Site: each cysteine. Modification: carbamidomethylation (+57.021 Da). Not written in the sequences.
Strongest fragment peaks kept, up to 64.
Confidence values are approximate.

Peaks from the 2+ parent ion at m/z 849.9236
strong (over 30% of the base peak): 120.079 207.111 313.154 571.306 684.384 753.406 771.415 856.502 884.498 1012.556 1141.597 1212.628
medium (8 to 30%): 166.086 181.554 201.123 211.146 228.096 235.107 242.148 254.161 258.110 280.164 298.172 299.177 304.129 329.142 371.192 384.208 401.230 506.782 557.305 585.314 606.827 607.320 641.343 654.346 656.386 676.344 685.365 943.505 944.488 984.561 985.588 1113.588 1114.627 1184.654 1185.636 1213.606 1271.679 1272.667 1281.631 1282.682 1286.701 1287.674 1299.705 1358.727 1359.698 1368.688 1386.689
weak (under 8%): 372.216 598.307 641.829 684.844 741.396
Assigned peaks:
166.086 → y1 +F
313.154 → y2 +F
254.161 → b2 +PR
401.230 → b3 +F
585.314 → b5 +PS
684.384 → b6 +V
771.415 → b7 +S
884.498 → b8 +L
1012.556 → b9 +Q
506.782 → b9++
1141.597 → b10 +E
571.306 → b10++
1212.628 → b11 +A
606.827 → b11++
1386.689 → b13 +SS
384.208 → b3-NH3
753.406 → b7-H2O
598.307 → b11-NH3++
641.829 → b12-NH3++
1368.688 → b13-H2O
684.844 → b13-H2O++
656.386 → a6
856.502 → a8
984.561 → a9
201.123 → int(SL)
207.111 → int(SF-CO)
235.107 → int(SF)
242.148 → int(LQ)
258.110 → int(QE)
371.192 → int(LQE)
120.079 → imm(F)
Possible identities:
  PRFPSVSLQEASSFF - 99%
Modified residues: none
Molecular formula: C79H115N19O23
Monoisotopic mass: 1697.8413 Da
Precursor mass error: -5.1 ppm
Explained intensity: 65%
Cleavages seen: 11 of 14
Observed mass: 1697.833 Da
Residues whose order the peaks leave open: P1-R2, P4-S5

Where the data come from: Source species: Homo sapiens. Experimental condition: material: tear fluid; extract: endogenous peptides (10 kDa filtrate). A protease was not used on the sample before the peptides were measured. Instrument: Orbitrap Eclipse; fragmentation: HCD.